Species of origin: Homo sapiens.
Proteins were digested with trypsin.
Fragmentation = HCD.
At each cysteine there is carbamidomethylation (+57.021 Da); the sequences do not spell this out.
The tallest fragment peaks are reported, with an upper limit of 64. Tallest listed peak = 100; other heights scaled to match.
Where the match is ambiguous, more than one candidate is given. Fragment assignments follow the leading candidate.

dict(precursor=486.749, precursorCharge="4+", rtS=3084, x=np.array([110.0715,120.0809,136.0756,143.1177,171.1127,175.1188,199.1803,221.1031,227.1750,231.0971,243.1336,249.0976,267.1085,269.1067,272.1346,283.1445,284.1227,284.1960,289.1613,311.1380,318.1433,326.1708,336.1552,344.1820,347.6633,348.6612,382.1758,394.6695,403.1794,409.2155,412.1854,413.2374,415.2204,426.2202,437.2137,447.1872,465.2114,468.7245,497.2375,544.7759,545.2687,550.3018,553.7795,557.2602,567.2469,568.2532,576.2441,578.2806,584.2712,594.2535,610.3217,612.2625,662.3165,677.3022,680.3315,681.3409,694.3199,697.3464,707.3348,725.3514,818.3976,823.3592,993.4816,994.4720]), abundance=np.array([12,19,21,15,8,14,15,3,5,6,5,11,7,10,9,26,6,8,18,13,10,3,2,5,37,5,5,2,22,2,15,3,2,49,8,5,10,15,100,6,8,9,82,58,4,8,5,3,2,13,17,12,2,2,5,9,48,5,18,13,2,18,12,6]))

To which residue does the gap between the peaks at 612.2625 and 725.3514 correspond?
Delta = 113.0889; match: leucine or isoleucine (L/I) (residue mass 113.0841).

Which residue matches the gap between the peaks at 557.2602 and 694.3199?
The gap is 137.0597, which matches histidine (H), residue mass 137.0589.

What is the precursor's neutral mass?
1942.967 Da, obtained as 4 × (m/z − 1.00728).

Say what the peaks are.
mz,ion
175.1188,y1 +R
289.1613,y2 +N
426.2202,y3 +H
557.2602,y4 +M
694.3199,y5 +H
347.6633,y5(2+)
823.3592,y6 +E
412.1854,y6(2+)
468.7245,y7(2+) +L
497.2375,y8(2+) +G
553.7795,y9(2+) +L
610.3217,y10(2+) +I
409.2155,y14(4+)
311.1380,b2 +FY
382.1758,b3 +A
612.2625,b5 +TE
725.3514,b6 +I
272.1346,y2-NH3
403.1794,y6-H2O(2+)
544.7759,y9-H2O(2+)
545.2687,y9-NH3(2+)
465.2114,b4-H2O
594.2535,b5-H2O
707.3348,b6-H2O
283.1445,a2
584.2712,a5
143.1177,int LG-CO
171.1127,int LG
199.1803,int II-CO
227.1750,int II
231.0971,int TE
243.1336,int EI
249.0976,int EH-H2O
267.1085,int EH
269.1067,int HM
284.1960,int ILG
318.1433,int YAT-H2O
326.1708,int TEI-H2O
336.1552,int YAT
344.1820,int TEI
413.2374,int LGLE
415.2204,int ATEI
437.2137,int GLEH
110.0715,immonium H
120.0809,immonium F
136.0756,immonium Y

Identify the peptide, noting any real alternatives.
FYATEIILGLEHMHNR, 99%